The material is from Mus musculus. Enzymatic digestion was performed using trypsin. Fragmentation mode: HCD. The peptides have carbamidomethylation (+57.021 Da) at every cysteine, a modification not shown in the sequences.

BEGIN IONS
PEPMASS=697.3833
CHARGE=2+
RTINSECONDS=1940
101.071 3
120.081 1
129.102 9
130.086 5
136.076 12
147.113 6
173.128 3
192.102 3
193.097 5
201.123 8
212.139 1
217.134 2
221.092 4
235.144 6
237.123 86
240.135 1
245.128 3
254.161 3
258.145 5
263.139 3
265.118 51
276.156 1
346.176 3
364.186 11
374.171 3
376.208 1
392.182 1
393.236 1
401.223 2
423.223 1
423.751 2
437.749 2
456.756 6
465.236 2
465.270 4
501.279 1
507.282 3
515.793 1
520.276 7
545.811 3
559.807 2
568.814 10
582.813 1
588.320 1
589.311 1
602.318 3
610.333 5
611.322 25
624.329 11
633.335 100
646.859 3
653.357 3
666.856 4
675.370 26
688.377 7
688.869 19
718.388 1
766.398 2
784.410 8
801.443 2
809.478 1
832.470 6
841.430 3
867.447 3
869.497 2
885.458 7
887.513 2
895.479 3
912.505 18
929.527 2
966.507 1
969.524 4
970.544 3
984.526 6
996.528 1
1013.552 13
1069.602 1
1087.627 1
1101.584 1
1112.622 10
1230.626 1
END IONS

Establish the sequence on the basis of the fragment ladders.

The precursor at m/z 697.3833, charge 2+, has a neutral mass of 1392.752 Da.

Reading from the C-terminal end, the y series starts at water plus a proton (19.018):
y1 147.113: +128.095 = K
y2 276.156: +129.043 = E
y3 423.223: +147.067 = F
y4 520.276: +97.053 = P
y6 832.470: +312.194 = a mass that would fit R + R
y7 929.527: +97.057 = P
Gap from the last y ion to MH+: 464.23 = an unresolved gap

The b series goes from the N-terminus, and its starting value is a proton (1.007):
b2 265.118: +264.111 = a gap that may be T + Y (this step gives no order)
b3 364.186: +99.068 = V
b4 465.236: +101.050 = T
b6 718.388: +253.152 = a gap that may be P + R (this step gives no order)

Given the precursor mass, the b ion at 718.388 and the y ion at 832.470 break bonds that are 156.09 apart: R
Given the precursor mass, the b ion at 718.388 and the y ion at 520.276 break bonds that are 156.10 apart: R

Together the steps give {264.111}VTPRRPFEK, with each open stretch written as its mass.

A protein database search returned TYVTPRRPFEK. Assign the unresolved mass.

The gap of 264.111 is TY, calculated 264.111.
Calculated mass 1392.751 Da; observed 1392.752 Da.

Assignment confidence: high
Interpreted peaks: 237.123 -> a2+, 265.118 -> b2+, 688.869 -> p-NH3++, 912.505 -> y7-NH3+, 1013.552 -> y8-NH3+, 136.076 -> immonium Y, 624.329 -> b10++, 364.186 -> b3+, 1112.622 -> y9-NH3+, 129.102 -> y1-H2O+, 201.123 -> int(VT), 520.276 -> y4+, 688.377 -> p-H2O++, 147.113 -> y1+, 235.144 -> int(YV-CO), 832.470 -> y6+, 456.756 -> y7-NH3++, 130.086 -> y1-NH3+, 258.145 -> y2-H2O+, 465.270 -> y7++, 173.128 -> int(VT-CO), 507.282 -> y8-NH3++, 646.859 -> y10++, 245.128 -> int(PF), 374.171 -> int(PFE), 254.161 -> int(PR), 263.139 -> int(YV), 346.176 -> b3-H2O+, 929.527 -> y7+, 217.134 -> int(PF-CO), 437.749 -> b7++, 465.236 -> b4+, 559.807 -> b9++, 1101.584 -> b9-NH3+, 515.793 -> y8++, 423.223 -> y3+, 1230.626 -> b10-NH3+, 718.388 -> b6+, 120.081 -> immonium F, 276.156 -> y2+